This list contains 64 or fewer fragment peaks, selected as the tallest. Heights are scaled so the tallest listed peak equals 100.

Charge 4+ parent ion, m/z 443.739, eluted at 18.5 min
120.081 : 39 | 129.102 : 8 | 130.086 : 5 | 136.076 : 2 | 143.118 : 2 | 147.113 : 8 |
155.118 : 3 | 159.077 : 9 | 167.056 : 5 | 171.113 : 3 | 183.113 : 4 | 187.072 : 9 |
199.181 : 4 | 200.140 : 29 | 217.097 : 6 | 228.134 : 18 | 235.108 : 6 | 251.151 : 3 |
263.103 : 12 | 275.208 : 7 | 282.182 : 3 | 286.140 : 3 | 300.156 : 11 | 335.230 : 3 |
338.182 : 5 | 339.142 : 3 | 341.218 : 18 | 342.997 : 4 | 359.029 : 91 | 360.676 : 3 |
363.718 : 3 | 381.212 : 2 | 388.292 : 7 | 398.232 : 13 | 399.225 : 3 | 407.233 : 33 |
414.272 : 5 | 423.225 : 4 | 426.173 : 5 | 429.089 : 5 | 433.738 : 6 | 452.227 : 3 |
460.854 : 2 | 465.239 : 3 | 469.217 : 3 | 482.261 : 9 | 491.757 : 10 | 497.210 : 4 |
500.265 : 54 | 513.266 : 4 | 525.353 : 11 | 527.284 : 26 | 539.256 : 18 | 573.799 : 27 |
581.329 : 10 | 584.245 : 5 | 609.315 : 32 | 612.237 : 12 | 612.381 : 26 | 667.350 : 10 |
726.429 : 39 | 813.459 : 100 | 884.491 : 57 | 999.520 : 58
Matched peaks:
120.081  F immonium
129.102  y1-H2O
130.086  y1-NH3
143.118  int(LG-CO)
147.113  y1
159.077  int(AS)
171.113  int(LG)
187.072  int(GE)
200.140  a2
228.134  b2
235.108  int(FD-CO)
251.151  int(HL)
263.103  int(FD)
275.208  y2
286.140  int(GEV)
300.156  int(LGE)
338.182  int(SHL)
339.142  int(NSH)
341.218  b3
363.718  y6²⁺
381.212  b4-NH3
388.292  y3
399.225  int(LGEV)
407.233  y7²⁺
426.173  int(SNSH)
452.227  int(NSHL)
491.757  y9-NH3²⁺
500.265  y9²⁺
525.353  y4
527.284  b5
573.799  y10²⁺
612.381  y5
726.429  y6
813.459  y7
884.491  y8
999.520  y9
Assignment: NILGEVFDASNSHLKK (confidence 0.99)
Formula: C78H126N22O25
Monoisotopic mass: 1770.9264 Da
Explained intensity: 71%
Source protein: DnaK family protein (BN1205_070540, B9QLT2)
Protein positions: 69-84
Residues the ladder does not order: N1-I2, G4-E5

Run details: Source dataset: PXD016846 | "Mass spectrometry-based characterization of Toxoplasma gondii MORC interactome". Species listed for the study: Toxoplasma gondii RH and Toxoplasma gondii PRU. The sample: genotype: HA-Flag-tagged MORC, ku80 knockout; material: parasite cell extract, affinity purified eluate gel band; treatment: anti-FLAG pull-down of MORC. Digest: trypsin.